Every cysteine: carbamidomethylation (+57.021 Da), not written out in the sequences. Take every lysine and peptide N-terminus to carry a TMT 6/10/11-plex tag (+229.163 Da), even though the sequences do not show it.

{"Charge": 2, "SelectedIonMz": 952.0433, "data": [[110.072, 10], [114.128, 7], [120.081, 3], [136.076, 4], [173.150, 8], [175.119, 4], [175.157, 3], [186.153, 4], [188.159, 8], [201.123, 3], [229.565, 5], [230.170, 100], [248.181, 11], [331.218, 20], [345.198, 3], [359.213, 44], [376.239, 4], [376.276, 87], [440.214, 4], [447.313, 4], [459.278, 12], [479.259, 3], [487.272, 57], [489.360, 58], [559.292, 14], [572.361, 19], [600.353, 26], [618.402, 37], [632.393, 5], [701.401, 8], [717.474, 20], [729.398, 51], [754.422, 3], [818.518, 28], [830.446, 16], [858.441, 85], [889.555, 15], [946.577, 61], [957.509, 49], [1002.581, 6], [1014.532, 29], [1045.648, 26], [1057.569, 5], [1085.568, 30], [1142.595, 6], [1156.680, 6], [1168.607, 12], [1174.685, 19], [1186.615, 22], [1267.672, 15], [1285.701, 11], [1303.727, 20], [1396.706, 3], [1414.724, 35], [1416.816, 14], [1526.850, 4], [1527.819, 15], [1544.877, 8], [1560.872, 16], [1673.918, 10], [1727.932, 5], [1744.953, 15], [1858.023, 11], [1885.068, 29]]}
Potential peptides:
1. EQLEEVGATVELK	0.99
Modified residues: only the fixed ones
Calculated monoisotopic mass: 1902.0716 Da
Precursor error: +0.3 ppm
Matched intensity: 83%
Cleavages seen: 12 of 12
Species: Staphylococcus aureus
Observed mass: 1902.072 Da
Peak identities:
230.170	intact tag
376.276	y1
858.441	b5
946.577	y7
489.360	y2
487.272	b2
729.398	b4
957.509	b6
359.213	b1
618.402	y3
1414.724	b11
1085.568	b8
1014.532	b7
818.518	y5
600.353	b3
1045.648	y8
1186.615	b9
331.218	a1
717.474	y4
1303.727	y10
1174.685	y9
572.361	a3
830.446	a5
1527.819	b12
889.555	y6
1267.672	b10-H2O
1416.816	y11
1168.607	b9-H2O
459.278	a2
701.401	a4
1544.877	y12
1156.680	y9-H2O
1057.569	a8
1526.850	y12-H2O
1396.706	b11-H2O
201.123	internal-TV

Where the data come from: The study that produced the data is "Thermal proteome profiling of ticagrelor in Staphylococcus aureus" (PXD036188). The sample derives from Staphylococcus aureus. Sample conditions: tmt mix: ticagrelor doses and temperatures (2D thermal proteome profiling). Digested with trypsin. Acquisition instrument: Q Exactive.